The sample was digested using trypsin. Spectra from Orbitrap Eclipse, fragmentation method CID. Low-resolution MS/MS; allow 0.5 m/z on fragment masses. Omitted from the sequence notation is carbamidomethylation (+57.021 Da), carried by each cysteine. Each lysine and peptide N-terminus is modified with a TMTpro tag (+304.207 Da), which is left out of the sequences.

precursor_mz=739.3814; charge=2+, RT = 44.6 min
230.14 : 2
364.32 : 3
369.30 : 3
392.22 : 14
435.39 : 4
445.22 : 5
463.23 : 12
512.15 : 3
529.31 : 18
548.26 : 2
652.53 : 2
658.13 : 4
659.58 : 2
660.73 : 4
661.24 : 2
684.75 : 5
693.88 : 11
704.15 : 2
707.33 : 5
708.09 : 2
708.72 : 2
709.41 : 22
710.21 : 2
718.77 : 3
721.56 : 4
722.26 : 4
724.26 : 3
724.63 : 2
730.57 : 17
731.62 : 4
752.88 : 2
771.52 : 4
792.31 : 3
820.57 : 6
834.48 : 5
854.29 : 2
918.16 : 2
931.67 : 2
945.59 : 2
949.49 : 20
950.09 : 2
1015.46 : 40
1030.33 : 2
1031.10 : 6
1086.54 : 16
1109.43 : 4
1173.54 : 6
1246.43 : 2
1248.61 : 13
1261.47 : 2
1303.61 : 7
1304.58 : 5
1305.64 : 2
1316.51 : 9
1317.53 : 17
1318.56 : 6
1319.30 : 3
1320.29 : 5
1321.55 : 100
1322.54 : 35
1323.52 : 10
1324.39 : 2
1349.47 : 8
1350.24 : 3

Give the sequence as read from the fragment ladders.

The 2+ precursor ion, m/z 739.3814, has neutral mass 1476.748 Da.

The y-ion series, read from the C-terminus, with a start of 19.018 (water plus a proton):
y? 369.30: +350.28 = an unassigned stretch
y? 529.31: +160.01 = C(+57.02)
y? 1015.46: +486.15 = an unassigned stretch
y? 1086.54: +71.08 = A
Last y ion to whole peptide (MH+): 391.22 = S with the terminal +304.21

b series, read from the N-terminus, beginning at a proton (1.007):
b1 392.22: +391.21 = S with the terminal +304.21
b2 463.23: +71.01 = A
b4 707.33: +244.10 = a gap, perhaps D + E, or F + P, or L/I + M, or M(+15.99) + P
b5 820.57: +113.24 = L/I
b6 949.49: +128.92 = E
b7 1109.43: +159.94 = C(+57.02)
b9 1303.61: +194.18 = a gap, perhaps G + H, or P + P
Gap between the last b ion and the whole peptide (MH+, less water): 156.13 = R

Putting the steps together: SA[244.10 Da]LEC[194.18 Da]R. This is not a full sequence. L stands for leucine or isoleucine, which have the same mass.

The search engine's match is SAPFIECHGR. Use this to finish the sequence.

244.10 = PF (calculated 244.121)
194.18 = HG (calculated 194.080)
Calculated mass 1476.747 Da; observed 1476.748 Da.

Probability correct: 99%
Peak labels: y3 +HGR at 369.30, y4 +C at 529.31, y8 at 1015.46, y9 +A at 1086.54, b1 +S at 392.22, b2 +A at 463.23, b4 +PF at 707.33, b5 +I at 820.57, b6 +E at 949.49, b7 +C at 1109.43, b9 +HG at 1303.61, y4-NH3 at 512.15, b2-H2O at 445.22, a1 at 364.32, a2 at 435.39, parent-H2O++ at 730.57, b9 M+1 at 1304.58